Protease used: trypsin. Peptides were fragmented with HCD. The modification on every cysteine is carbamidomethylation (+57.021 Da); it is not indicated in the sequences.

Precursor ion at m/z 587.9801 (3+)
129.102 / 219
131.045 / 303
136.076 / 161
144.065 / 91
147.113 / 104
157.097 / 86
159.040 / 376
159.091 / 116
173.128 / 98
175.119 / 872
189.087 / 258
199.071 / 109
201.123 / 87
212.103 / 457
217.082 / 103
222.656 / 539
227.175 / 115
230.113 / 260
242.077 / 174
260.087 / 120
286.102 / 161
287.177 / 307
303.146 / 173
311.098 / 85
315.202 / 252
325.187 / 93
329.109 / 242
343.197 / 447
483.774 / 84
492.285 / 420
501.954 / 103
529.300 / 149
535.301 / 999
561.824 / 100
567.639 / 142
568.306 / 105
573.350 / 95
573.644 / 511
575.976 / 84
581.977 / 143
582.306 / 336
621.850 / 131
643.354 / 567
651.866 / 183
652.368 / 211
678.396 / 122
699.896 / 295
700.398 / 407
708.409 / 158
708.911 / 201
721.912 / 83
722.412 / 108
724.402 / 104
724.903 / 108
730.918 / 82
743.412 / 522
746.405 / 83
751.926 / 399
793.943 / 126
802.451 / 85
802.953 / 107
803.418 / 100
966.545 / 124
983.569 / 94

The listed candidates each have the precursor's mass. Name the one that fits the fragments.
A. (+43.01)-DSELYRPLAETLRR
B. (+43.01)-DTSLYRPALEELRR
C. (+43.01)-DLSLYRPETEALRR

Option B.

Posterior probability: 99%
Labelled peaks: 535.301 (y13(3+)) | 175.119 (y1) | 643.354 (y10-17(2+)) | 222.656 (y3(2+)) | 743.412 (y12-17(2+)) | 492.285 (y8(2+)) | 700.398 (y11-17(2+) M+1) | 751.926 (y12(2+)) | 159.040 (b1) | 582.306 (prec-17(3+)) | 287.177 (y4(2+)) | 131.045 (a1) | 699.896 (y11-17(2+)) | 189.087 (int(TS)) | 329.109 (b3-18) | 652.368 (y10(2+) M+1) | 708.911 (y11(2+) M+1) | 651.866 (y10(2+)) | 242.077 (b2-18) | 136.076 (immonium Y) | 708.409 (y11(2+)) | 581.977 (prec-18(3+)) | 793.943 (y13-17(2+)) | 966.545 (y8-17) | 260.087 (b2) | 802.953 (y13(2+) M+1) | 561.824 (y9-17(2+)) | 173.128 (int(SL-28)) | 573.350 (y4) | 983.569 (y8) | 201.123 (int(SL)) | 802.451 (y13(2+)) | 483.774 (y8-17(2+))